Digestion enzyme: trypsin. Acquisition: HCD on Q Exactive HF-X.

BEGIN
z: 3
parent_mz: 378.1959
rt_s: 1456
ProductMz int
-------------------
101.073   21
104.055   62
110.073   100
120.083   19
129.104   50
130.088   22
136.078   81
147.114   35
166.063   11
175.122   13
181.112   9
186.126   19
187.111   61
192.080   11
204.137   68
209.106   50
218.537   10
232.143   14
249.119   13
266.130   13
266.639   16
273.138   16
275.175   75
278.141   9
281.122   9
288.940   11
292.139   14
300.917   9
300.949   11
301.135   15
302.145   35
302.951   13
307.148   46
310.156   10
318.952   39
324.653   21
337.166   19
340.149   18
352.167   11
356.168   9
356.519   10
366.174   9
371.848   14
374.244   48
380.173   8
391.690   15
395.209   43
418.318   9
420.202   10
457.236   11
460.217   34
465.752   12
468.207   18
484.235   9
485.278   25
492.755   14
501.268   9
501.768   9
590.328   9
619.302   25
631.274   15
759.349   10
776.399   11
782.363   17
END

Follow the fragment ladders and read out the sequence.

For precursor m/z 378.1959 and charge 3+: neutral mass 1131.566 Da.

The y series is read from the C-terminus and starts from water plus a proton (19.018):
y1 147.114: +128.096 = K
y2 204.137: +57.023 = G
y3 275.175: +71.038 = A
y4 374.244: +99.069 = V
Final y -> MH+: 758.33 = a stretch of undetermined residues

Series: b; read from: N-terminus; start: a proton (1.007):
b(n) 340.149: +339.142 = a stretch of undetermined residues
b(n) 468.207: +128.058 = Q
b(n) 631.274: +163.067 = Y

From b 631.274, y 374.244 and the neutral mass: 128.06 = Q

That gives [339.142]QYQVAGK; these steps do not settle the rest.

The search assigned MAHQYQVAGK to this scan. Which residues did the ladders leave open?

Gap 339.142 -> MAH (339.137)
The whole peptide comes to 1131.550 Da, against 1131.566 measured.

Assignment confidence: secure
Fragment matches:
101.073: imm(Q)
104.055: imm(M)
110.073: imm(H)
129.104: y1-H2O
130.088: y1-NH3
136.078: imm(Y)
147.114: y1
181.112: int. AH-CO
186.126: y2-H2O
187.111: y2-NH3
204.137: y2
209.106: int. AH
266.130: int. HQ
275.175: y3
337.166: int. AHQ
340.149: b3
374.244: y4
380.173: b6++
457.236: y8-NH3++
465.752: y8++
468.207: b4
485.278: y5-NH3
492.755: y9-NH3++
501.268: y9++
501.768: y9++ iso1
631.274: b5
776.399: y7-NH3